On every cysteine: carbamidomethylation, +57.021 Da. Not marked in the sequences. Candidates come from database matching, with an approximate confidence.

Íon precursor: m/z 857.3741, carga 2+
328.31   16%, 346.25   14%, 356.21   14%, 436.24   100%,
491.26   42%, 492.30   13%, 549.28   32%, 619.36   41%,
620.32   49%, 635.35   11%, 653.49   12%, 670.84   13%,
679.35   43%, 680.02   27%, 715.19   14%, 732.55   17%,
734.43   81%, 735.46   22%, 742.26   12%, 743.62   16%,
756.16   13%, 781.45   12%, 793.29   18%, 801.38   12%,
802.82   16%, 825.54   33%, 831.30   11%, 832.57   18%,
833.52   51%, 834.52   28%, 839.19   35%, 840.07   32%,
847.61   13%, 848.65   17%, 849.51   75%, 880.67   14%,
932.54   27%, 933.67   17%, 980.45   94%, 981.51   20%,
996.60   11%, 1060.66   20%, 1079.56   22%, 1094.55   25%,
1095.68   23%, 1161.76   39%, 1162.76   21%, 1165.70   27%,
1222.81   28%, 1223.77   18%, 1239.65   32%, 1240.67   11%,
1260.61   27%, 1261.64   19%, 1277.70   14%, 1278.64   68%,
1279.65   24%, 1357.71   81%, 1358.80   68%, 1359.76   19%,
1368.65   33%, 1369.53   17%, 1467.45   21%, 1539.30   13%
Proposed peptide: M[Oxidation]VVECVMNN[Deamidated]AICTR
ID confidence: probable
Next best: M[Oxidation]VVECVMN[Deamidated]NAICTR [outside chance]
Positional isomers that this scan does not fully resolve.
Mods: oxidation on M1 and deamidation on N9
Explained intensity: 44%
Protein's organism: Rattus norvegicus
Stretches of unproven order: M1-V3, N8-N9, C12-R14
Interpreted peaks (first sequence): y_3 436.24, y_8 980.45, b_6 734.43, y_7 849.51, b_11 1278.64, y_5 620.32, y_11 1368.65, y_10 1239.65, y_4 549.28, b_11-H2O 1260.61, b_10 1165.70, b_9 1094.55, b_11 iso1 1279.65, y_9 1079.56, y_8 iso1 981.51, y_11 iso1 1369.53, p-H2O 2+ 848.65, b_3-H2O 328.31, b_3 346.25, y_10 iso1 1240.67, b_5 635.35

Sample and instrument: Sampled organism(s): Rattus norvegicus. Experimental condition: strain: Brown Norway; material: retina. Enzyme used for proteolysis: trypsin. Acquired on LTQ Orbitrap Velos. Low-resolution MS/MS; allow 0.5 m/z on fragment masses.